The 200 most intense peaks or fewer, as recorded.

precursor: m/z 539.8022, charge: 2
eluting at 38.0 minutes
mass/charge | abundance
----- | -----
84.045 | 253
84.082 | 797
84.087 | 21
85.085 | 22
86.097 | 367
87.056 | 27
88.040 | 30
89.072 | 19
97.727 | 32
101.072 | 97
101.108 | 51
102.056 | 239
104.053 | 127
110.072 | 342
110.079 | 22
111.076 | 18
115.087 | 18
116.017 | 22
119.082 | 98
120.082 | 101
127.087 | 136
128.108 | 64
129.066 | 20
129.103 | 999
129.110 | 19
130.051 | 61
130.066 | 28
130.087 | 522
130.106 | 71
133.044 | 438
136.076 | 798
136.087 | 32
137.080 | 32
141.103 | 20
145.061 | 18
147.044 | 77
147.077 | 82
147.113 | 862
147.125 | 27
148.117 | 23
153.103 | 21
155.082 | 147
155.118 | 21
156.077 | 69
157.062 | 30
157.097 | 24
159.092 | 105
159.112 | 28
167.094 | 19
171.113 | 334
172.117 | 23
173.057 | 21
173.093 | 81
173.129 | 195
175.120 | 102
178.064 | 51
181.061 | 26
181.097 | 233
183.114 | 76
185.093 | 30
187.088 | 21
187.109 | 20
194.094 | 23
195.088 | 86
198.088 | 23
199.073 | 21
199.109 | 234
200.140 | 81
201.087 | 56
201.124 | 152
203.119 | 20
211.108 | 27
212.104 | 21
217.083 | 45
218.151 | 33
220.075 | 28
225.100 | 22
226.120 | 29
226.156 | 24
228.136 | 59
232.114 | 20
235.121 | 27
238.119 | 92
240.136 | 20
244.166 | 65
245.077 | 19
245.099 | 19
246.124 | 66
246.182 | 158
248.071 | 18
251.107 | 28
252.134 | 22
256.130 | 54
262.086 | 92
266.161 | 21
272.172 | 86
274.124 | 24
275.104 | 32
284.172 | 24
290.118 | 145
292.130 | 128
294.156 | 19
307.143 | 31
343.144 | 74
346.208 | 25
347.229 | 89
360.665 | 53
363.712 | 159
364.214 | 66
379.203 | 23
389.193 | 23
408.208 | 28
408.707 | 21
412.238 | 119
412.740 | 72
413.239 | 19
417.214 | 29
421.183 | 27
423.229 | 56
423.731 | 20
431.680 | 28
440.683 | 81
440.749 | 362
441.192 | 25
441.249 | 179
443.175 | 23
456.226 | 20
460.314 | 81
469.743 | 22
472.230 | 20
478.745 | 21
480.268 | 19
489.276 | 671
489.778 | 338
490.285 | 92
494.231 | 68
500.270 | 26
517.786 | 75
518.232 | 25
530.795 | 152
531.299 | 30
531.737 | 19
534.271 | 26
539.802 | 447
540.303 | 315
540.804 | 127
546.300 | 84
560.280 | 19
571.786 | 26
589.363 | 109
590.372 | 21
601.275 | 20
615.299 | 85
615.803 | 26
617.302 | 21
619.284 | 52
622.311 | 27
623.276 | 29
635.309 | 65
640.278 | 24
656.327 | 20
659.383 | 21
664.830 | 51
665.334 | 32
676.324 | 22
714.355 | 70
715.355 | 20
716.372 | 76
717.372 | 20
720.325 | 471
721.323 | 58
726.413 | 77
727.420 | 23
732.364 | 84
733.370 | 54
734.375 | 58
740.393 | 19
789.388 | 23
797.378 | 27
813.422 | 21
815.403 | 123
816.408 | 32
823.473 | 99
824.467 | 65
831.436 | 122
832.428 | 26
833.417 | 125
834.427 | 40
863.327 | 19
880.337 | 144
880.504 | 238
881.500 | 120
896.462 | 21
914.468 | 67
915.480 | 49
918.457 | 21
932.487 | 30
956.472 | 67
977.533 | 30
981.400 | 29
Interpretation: TPGPHELTVK - near certain
Modified residues: none
Calculated monoisotopic mass: 1077.5819 Da
Mass error: +7.4 ppm
Bond coverage: 9 of 9
Protein match: Calponin-homology (CH) domain-containing protein (NEMVEDRAFT_v1g239614, A7RNL3)
Residues: 2032-2041
Observed mass: 1077.590 Da
Annotation:
y1-H2O 129.103
y1 147.113
immonium K-NH3 84.082
y9²⁺ 489.276
y1-NH3 130.087
prec²⁺ 539.802
immonium L/I 86.097
y8²⁺ 440.749
immonium H 110.072
y9²⁺ 13C 489.778
a2 171.113
prec²⁺ 13C 540.303
immonium E-H2O 84.045
immonium E 102.056
b2 199.109
b2-H2O 181.097
y8²⁺ 13C 441.249
y6²⁺ 363.712
y2 246.182
prec-H2O²⁺ 530.795
internal-PG 155.082
internal-PG-CO 127.087
prec²⁺ 13C2 540.804
b8 833.417
b8-H2O 815.403
y7²⁺ 412.238
y5 589.363
y7 823.473
b3-H2O 238.119
y3 347.229
b7 732.364
y4 460.314
y6 726.413
y7²⁺ 13C 412.740
b7-H2O 714.355
b9-H2O 914.468
y6²⁺ 13C 364.214
a3 228.136
b3 256.130
b7 13C 733.370
b6 619.284
immonium K 101.108
b9-H2O 13C 915.480
b8 13C 834.427
b8-H2O 13C 816.408
b9 932.487
prec-H2O²⁺ 13C 531.299
y9 977.533
b8²⁺ 417.214
b8-H2O²⁺ 408.208
internal-GPHE 421.183
internal-PH 235.121
y6 13C 727.420
a2 13C 172.117
y1 13C 148.117
internal-PGPH 389.193
immonium K-NH3 13C 85.085
internal-PGP 252.134
b8-H2O²⁺ 13C 408.707
b7-H2O 13C 715.355
b5-H2O 472.230
b6-H2O 601.275
y7²⁺ 13C2 413.239
y9-H2O²⁺ 480.268
immonium H 13C 111.076
Likely interfering peptide: VTC(+57.02)PEDTMK (2+), giving b2 201.124, y3 379.203, y4 494.231, y5 623.276, y6 720.325, y8 981.400

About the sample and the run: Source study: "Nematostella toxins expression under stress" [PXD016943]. Sample organism: Nematostella vectensis. The sample: material: whole polyps (3 females pooled); strain: North Carolina population; treatment: control (20 °C, normal conditions). The enzyme used for digestion was trypsin. MS instrument: Q Exactive | fragmentation: HCD.